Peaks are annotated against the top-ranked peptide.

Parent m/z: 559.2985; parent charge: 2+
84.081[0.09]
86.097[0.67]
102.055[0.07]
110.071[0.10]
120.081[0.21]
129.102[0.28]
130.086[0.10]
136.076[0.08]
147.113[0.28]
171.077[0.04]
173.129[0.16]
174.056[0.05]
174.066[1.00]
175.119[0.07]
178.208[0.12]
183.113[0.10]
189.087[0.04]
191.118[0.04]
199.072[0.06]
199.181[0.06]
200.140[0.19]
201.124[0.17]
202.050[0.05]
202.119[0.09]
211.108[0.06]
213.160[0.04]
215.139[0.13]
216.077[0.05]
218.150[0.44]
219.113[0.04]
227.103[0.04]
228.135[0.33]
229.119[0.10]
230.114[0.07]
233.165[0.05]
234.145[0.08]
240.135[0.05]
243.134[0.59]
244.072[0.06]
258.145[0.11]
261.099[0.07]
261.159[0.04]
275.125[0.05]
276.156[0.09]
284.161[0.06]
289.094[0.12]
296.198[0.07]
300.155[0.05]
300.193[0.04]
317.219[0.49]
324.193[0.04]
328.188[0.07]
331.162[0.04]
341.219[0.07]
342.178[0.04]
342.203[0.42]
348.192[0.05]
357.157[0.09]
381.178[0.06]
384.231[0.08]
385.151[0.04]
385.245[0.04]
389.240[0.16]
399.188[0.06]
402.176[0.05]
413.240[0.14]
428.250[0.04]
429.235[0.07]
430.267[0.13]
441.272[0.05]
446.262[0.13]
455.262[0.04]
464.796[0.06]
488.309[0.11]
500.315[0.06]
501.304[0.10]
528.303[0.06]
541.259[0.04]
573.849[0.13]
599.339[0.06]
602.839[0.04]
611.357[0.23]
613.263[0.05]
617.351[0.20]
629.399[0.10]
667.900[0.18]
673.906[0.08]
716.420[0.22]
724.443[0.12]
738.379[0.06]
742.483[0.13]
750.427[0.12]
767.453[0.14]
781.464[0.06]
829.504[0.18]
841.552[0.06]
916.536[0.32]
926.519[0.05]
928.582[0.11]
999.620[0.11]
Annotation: nothing assigned
Leading candidate: unknown
Observed mass: 1116.582 Da

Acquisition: The biological source of the sample is Borreliella burgdorferi. Experimental condition: run type: fraction series; strain: B31-5A4; extract: total proteome, high pH reversed-phase fractionation; fraction: fraction 5.